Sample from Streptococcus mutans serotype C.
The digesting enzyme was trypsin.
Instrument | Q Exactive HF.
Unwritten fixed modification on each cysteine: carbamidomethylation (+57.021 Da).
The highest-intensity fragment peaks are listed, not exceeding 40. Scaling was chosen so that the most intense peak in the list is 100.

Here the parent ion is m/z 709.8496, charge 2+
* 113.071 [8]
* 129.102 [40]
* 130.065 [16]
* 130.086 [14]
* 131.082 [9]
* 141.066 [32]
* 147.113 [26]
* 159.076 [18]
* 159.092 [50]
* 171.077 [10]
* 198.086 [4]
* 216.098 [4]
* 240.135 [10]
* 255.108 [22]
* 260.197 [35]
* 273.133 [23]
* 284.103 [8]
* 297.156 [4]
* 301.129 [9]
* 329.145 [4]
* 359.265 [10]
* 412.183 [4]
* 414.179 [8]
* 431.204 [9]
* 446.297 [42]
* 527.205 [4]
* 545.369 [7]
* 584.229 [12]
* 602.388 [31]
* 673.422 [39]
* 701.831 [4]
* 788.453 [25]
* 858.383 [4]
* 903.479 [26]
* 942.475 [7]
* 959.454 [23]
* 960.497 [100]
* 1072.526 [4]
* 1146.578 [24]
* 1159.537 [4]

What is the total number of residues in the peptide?
Residue count: 14.

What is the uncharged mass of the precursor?
Evaluating 2 × (m/z − 1.00728) gives 1417.685 Da.

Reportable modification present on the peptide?
Yes. Reportable: deamidation on N6.

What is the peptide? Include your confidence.
GTNWGN[+0.9840]DAGVSVLK
ID confidence: very strong, 99%
Next best: nothing close

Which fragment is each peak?
147.113 → y1
260.197 → y2
359.265 → y3
446.297 → y4
545.369 → y5
602.388 → y6
673.422 → y7
788.453 → y8
903.479 → y9
960.497 → y10
1146.578 → y11
159.076 → b2
129.102 → y1-18
130.086 → y1-17
141.066 → b2-18
255.108 → b3-18
131.082 → a2
198.086 → int TN-18
216.098 → int TN
273.133 → int NW-28
301.129 → int NW
159.092 → imm(W)